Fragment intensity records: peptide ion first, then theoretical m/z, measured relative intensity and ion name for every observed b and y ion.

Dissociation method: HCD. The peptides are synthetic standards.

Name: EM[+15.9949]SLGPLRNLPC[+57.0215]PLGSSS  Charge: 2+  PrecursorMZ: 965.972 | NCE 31
193.082 7 y2
277.085 12 b2
337.135 6 y4
364.117 9 b3
450.219 2 y5
477.201 2 b4
534.223 2 b5
547.272 100 y6
564.298 4 b10 2+
612.824 2 b11 2+
692.839 12 b12 2+
707.303 5 y7
727.875 4 y14 2+
741.366 10 b13 2+
744.360 2 b7
784.417 6 y15 2+
797.908 13 b14 2+
804.356 53 y8
826.418 9 b15 2+
869.934 4 b16 2+
900.461 4 b8
901.450 2 y17 2+
917.440 5 y9
1014.504 8 b9
1127.588 62 b10
1187.584 7 y11
1224.641 2 b11
1384.671 36 b12
1397.721 13 y13
1454.742 22 y14
1567.826 2 y15
1594.808 2 b14
1654.858 4 y16

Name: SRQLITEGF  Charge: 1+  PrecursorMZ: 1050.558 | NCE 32
244.140 40 b2
372.199 23 b3
485.283 15 b4
598.367 19 b5
699.415 17 b6
828.457 100 b7
885.479 17 b8

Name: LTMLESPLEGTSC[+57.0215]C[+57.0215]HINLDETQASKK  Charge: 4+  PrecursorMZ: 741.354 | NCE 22
147.113 2 y1
215.139 57 b2
346.180 22 b3
396.217 2 y7 2+
433.277 1 y4
459.264 19 b4
561.336 2 y5
567.293 1 y10 2+
588.306 14 b5
597.610 2 y15 3+
631.293 3 y16 3+
650.300 7 y17 3+
662.383 1 y6
675.338 10 b6
692.365 2 y12 2+
693.314 8 y18 3+
731.009 4 y19 3+
763.360 100 y20 3+
772.380 6 y13 2+
772.391 6 b7
791.426 1 y7
792.370 95 y21 3+
835.385 56 y22 3+
852.396 5 y14 2+
873.079 46 y23 3+
885.475 3 b8
895.912 11 y15 2+
916.759 58 y24 3+
946.435 6 y16 2+
950.442 8 y25 3+
974.946 28 y17 2+
1039.468 16 y18 2+
1096.010 2 y19 2+
1144.536 16 y20 2+
1188.052 7 y21 2+
1252.573 5 y22 2+